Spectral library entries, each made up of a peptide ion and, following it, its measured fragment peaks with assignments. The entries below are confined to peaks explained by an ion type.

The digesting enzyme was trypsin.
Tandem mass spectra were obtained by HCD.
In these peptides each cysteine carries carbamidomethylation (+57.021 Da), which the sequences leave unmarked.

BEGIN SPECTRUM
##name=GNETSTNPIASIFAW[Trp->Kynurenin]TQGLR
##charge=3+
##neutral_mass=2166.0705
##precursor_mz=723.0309
Mass	height	Ion
120.081	68	imm. F
155.044	8	b_2-NH3
172.071	38	b_2
175.119	13	y_1
183.149	24	PI-CO internal
211.143	10	PI internal
213.085	9	ET-H2O internal
231.097	29	ET internal
284.085	10	b_3-NH3
301.116	10	b_3
345.223	10	y_3
574.328	38	y_5
686.264	9	b_7-H2O
704.279	13	b_7
764.405	61	y_6
835.437	73	y_7
982.510	100	y_8
1095.583	8	y_9
1182.610	29	y_10
1253.659	35	y_11
END SPECTRUM
Chance of being right: 90%

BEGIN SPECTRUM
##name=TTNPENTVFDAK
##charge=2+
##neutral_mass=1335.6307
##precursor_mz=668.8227
Mass	height	Ion
120.081	16	imm. F
129.102	24	y_1-H2O
130.086	23	y_1-NH3
147.113	20	y_1
175.106	19	a_2
185.092	28	b_2-H2O
201.122	8	y_2-NH3
203.102	26	b_2
218.149	30	y_2
227.101	8	PE internal
299.134	13	b_3-H2O
315.166	9	y_3-H2O
333.172	7	y_3
341.143	10	NPE internal
480.244	26	y_4
510.751	37	y_9^2
579.313	12	y_5
680.363	10	y_6
794.403	22	y_7
923.448	15	y_8
1020.499	100	y_9
1134.541	24	y_10
END SPECTRUM
Chance of being right: 99%